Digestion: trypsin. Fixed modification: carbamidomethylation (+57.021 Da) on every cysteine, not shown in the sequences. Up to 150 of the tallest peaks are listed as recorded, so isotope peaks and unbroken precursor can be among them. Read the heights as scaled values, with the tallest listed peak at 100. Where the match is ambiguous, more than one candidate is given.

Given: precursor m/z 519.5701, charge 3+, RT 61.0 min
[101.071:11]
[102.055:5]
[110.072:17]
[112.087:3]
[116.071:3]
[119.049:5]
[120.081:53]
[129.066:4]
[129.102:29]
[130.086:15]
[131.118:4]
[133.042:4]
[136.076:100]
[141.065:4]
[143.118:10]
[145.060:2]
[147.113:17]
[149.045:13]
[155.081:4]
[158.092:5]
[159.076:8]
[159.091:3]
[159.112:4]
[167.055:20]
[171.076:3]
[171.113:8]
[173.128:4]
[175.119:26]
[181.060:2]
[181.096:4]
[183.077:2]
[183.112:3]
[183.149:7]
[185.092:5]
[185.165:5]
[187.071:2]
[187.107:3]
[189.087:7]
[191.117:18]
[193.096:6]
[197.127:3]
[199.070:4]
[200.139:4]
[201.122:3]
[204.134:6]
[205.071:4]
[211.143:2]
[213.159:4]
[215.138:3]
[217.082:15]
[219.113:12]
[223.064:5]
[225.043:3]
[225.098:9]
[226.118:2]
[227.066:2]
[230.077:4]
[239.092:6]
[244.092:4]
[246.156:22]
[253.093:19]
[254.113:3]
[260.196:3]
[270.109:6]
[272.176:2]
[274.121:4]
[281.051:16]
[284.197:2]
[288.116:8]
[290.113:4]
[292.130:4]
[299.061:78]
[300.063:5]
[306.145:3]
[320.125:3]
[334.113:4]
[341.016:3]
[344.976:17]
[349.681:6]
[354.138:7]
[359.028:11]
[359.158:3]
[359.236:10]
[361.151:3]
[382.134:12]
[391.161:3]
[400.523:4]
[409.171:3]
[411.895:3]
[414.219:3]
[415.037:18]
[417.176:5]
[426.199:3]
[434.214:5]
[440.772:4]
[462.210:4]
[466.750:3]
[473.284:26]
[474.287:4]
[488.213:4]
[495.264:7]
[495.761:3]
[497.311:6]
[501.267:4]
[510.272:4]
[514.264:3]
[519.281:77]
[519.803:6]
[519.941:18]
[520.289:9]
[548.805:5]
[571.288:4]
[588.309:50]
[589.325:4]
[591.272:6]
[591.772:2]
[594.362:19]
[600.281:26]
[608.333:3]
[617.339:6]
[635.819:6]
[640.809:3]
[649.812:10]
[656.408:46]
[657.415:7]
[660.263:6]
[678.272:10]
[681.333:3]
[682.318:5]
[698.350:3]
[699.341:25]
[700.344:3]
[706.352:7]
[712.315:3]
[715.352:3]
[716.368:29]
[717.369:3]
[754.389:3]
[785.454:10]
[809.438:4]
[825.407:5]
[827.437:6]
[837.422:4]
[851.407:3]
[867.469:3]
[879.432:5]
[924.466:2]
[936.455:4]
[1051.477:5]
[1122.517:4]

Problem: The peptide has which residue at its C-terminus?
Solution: Arginine (R).

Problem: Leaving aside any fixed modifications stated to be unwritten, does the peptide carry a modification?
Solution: Reportable modification: yes; deamidation on N6.

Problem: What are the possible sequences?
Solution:
1. FASEAN[+0.9840]GYQDNIAR (very high, 99%)

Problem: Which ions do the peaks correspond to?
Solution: 136.076 = imm(Y), 120.081 = imm(F), 588.309 = y5, 716.368 = y6, 175.119 = y1, 473.284 = y4, 699.341 = y6-NH3, 246.156 = y2, 191.117 = a2, 219.113 = b2, 101.071 = imm(Q), 678.272 = b7, 349.681 = y6-H2O²⁺, 660.263 = b7-H2O, 1051.477 = y9, 879.432 = y7, 158.092 = y1-NH3, 417.176 = b4-H2O, 102.055 = imm(E), 571.288 = y5-NH3, 936.455 = y8, 488.213 = b5-H2O, 1122.517 = y10, 244.092 = internal-AN[+0.9840]G, 474.287 = y4 iso1, 306.145 = b3, 359.158 = internal-ASEA, 717.369 = y6 iso1, 700.344 = y6-NH3 iso1, 112.087 = imm(R-NH3)

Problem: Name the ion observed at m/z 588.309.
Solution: m/z 588.309 is y5: the last 5 residues (DNIAR), charge 1+.